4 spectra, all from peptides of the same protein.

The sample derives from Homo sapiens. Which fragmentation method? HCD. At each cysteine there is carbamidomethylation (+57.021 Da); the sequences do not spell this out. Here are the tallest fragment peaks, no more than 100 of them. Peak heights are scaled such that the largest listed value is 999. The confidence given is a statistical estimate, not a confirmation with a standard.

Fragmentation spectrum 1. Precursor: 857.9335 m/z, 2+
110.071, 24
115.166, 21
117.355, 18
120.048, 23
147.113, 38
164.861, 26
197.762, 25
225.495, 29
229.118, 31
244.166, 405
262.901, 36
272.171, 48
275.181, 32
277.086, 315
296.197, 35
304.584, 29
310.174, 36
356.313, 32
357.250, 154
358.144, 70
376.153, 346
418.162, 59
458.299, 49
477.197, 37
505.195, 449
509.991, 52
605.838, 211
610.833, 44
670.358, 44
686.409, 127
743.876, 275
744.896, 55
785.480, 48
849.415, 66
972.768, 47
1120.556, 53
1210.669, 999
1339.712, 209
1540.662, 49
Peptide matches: {"DLM(+15.99)EPEQAVDLTLPK": "99%"}
Fragment matches: y1 (147.113) | b2 (229.118) | y2 (244.166) | internal M(+15.99)E (277.086) | y3 (357.250) | b3-H2O (358.144) | b3 (376.153) | y4 (458.299) | b4 (505.195) | y11 2+ (605.838) | y12 2+ (670.358) | y6 (686.409) | y13 2+ (743.876) | y7 (785.480) | parent-NH3 2+ (849.415) | y11 (1210.669) | y12 (1339.712)

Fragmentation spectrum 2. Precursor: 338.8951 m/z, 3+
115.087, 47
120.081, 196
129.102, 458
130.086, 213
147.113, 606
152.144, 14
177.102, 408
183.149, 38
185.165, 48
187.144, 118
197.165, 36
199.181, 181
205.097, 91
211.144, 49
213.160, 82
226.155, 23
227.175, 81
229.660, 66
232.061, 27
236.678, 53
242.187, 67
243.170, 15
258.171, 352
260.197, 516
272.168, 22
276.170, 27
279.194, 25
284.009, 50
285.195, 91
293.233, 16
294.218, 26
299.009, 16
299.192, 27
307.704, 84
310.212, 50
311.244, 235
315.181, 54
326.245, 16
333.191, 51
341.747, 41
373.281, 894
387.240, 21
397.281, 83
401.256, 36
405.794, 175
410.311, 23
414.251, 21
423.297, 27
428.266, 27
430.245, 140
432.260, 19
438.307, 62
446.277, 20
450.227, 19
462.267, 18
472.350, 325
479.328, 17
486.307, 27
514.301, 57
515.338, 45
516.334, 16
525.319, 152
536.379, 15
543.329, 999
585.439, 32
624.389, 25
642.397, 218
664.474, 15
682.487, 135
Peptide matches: {"GFKPLVLLK": "99%"}
Fragment matches: imm(F) (120.081) | y1-H2O (129.102) | y1-NH3 (130.086) | y1 (147.113) | a2 (177.102) | internal PL-CO (183.149) | internal LV-CO (185.165) | y3 2+ (187.144) | internal LL-CO (199.181) | b2 (205.097) | internal PL (211.144) | internal LV (213.160) | internal KP (226.155) | internal LL (227.175) | y4 2+ (236.678) | y2-H2O (242.187) | y2-NH3 (243.170) | y2 (260.197) | b5 2+ (272.168) | internal FK (276.170) | internal PLV (310.212) | b3-H2O (315.181) | internal LVL (326.245) | b3 (333.191) | y6 2+ (341.747) | y3 (373.281) | y7-NH3 2+ (397.281) | y7 2+ (405.794) | internal PLVL (423.297) | b4 (430.245) | internal KPLV (438.307) | y4 (472.350) | y8 2+ (479.328) | internal FKPL (486.307) | a5 (515.338) | b5-H2O (525.319) | internal PLVLL (536.379) | b5 (543.329) | y5 (585.439) | b6-H2O (624.389) | b6 (642.397) | y6 (682.487)

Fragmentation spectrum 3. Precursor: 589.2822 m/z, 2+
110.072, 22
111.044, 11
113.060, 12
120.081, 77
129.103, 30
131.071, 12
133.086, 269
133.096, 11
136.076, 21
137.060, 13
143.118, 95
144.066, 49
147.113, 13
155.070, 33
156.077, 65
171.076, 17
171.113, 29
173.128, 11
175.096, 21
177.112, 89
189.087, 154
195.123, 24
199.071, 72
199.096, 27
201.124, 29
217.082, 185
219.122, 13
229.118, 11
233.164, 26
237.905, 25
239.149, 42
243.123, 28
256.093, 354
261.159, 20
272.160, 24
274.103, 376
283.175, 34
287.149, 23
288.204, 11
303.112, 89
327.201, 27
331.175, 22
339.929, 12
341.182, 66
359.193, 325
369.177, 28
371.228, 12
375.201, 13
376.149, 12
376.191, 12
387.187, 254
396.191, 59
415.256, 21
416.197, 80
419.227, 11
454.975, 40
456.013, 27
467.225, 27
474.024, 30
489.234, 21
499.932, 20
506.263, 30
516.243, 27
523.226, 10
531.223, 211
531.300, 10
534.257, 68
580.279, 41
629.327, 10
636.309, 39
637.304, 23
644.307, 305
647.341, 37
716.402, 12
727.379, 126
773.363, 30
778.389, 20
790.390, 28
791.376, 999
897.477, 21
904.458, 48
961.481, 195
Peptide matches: {"DTGIFLDLM(+15.99)H": "99%"}
Fragment matches: imm(H) (110.072) | imm(F) (120.081) | internal GI-CO (143.118) | y1 (156.077) | internal GI (171.113) | a2 (189.087) | b2-H2O (199.071) | internal LD-CO (201.124) | b2 (217.082) | internal LD (229.118) | internal IF-CO (233.164) | b3-H2O (256.093) | internal IF (261.159) | internal TGI (272.160) | b3 (274.103) | y2 (303.112) | a4 (359.193) | b4-H2O (369.177) | b4 (387.187) | y6 2+ (396.191) | y3 (416.197) | internal TGIF (419.227) | y4-CH4SO (467.225) | internal LDLM(+15.99) (489.234) | a5 (506.263) | b5-H2O (516.243) | y4 (531.223) | b5 (534.257) | parent-H2O 2+ (580.279) | b6-H2O (629.327) | y5 (644.307) | b6 (647.341) | y6-CH4SO (727.379) | y6-H2O (773.363) | y6 (791.376) | y8-CH4SO (897.477) | y7 (904.458) | y8 (961.481)

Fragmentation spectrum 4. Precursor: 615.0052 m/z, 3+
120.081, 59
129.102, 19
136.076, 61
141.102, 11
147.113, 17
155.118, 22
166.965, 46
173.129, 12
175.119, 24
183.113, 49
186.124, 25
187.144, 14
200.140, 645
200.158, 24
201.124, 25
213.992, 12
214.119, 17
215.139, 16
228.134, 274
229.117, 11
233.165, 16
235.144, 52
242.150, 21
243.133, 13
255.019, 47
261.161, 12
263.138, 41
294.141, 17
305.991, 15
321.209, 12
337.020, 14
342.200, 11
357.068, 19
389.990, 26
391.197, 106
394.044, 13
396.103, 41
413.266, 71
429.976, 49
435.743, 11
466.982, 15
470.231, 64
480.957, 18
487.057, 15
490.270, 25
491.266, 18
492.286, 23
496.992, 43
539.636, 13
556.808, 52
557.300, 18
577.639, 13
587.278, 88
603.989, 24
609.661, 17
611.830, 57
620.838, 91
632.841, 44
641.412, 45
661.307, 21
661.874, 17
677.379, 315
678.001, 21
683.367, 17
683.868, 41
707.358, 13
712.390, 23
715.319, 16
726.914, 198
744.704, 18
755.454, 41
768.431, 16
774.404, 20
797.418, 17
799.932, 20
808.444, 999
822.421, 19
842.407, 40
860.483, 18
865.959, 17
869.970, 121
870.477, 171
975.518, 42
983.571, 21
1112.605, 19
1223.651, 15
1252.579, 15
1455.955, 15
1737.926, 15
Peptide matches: {"NIYVLQELDNPGAKRI": "99%"}
Fragment matches: imm(Y) (136.076) | a2 (200.140) | internal LD-CO (201.124) | internal EL-CO (215.139) | b2 (228.134) | internal LD (229.117) | internal YV-CO (235.144) | internal LQ (242.150) | internal EL (243.133) | internal YV (263.138) | y6 2+ (321.209) | b3 (391.197) | internal GAKR (413.266) | y8 2+ (435.743) | b4 (490.270) | y9 2+ (492.286) | y10 2+ (556.808) | y11-H2O 2+ (611.830) | y11 2+ (620.838) | y6 (641.412) | y12 2+ (677.379) | y13 2+ (726.914) | y7 (755.454) | y14-NH3 2+ (799.932) | y14 2+ (808.444) | y8 (870.477) | y9 (983.571) | y10 (1112.605) | y11-NH3 (1223.651)

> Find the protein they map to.
X-ray repair cross-complementing protein 6 (XRCC6, P12956).

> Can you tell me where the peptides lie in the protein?
NIYVLQELDNPGAKRI (101-116), DTGIFLDLMH (195-204), GFKPLVLLK (349-357), DLMEPEQAVDLTLPK (496-510).

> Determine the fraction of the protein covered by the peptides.
The coverage comes to 50 of 609 residues, or 8%.